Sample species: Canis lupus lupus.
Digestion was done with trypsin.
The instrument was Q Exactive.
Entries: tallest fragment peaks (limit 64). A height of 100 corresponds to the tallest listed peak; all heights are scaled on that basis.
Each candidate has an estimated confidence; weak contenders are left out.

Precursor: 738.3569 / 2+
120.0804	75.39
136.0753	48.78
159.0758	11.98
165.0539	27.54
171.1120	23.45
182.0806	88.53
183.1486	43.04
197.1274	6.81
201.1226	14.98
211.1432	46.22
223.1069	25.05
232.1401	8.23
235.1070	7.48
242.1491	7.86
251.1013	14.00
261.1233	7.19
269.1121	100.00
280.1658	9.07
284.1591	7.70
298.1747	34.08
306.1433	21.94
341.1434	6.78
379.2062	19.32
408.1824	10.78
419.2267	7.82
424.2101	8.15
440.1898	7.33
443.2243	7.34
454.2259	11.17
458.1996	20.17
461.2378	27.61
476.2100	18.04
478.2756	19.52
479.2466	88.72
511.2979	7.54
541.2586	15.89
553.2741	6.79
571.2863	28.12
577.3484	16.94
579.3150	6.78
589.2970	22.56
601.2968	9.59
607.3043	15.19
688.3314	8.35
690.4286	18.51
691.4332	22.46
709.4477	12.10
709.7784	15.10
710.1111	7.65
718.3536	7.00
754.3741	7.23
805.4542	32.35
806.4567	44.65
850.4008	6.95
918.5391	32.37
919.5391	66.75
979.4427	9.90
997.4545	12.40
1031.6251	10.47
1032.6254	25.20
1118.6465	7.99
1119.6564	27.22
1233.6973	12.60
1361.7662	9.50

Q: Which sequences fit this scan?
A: SAFSTLFGGEPLSY
P(correct): 99%
Runners-up: -

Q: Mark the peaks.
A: 269.1121: y2, 479.2466: y4, 182.0806: y1, 120.0804: immonium F, 136.0753: immonium Y, 211.1432: PL internal, 183.1486: PL-CO internal, 298.1747: PLS internal, 461.2378: y4-H2O, 589.2970: b6-H2O, 306.1433: b3, 476.2100: b5-H2O, 607.3043: b6, 201.1226: LS internal, 251.1013: y2-H2O, 997.4545: b10, 159.0758: b2, 979.4427: b10-H2O, 280.1658: PLS-H2O internal, 419.2267: TLFG internal, 235.1070: FS internal, 754.3741: b7, 850.4008: b9-H2O, 341.1434: GGEP internal, 579.3150: a6

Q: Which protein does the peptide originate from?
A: Transferrin receptor protein 1 (TFRC, Q9GLD3), residues 7 to 20 (shared; other genes: 2).